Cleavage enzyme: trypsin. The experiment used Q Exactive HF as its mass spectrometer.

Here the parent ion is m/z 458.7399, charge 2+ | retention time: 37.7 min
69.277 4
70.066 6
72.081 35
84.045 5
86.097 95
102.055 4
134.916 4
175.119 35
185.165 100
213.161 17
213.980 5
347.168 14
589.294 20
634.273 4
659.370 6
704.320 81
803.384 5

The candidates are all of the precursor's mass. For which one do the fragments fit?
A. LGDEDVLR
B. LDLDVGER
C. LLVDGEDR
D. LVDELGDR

D, namely LVDELGDR.

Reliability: 99%
Annotation: 175.119 = y1 | 347.168 = y3 | 589.294 = y5 | 704.320 = y6 | 803.384 = y7 | 213.161 = b2 | 185.165 = a2 | 72.081 = immonium V | 84.045 = immonium E-H2O | 86.097 = immonium L/I | 102.055 = immonium E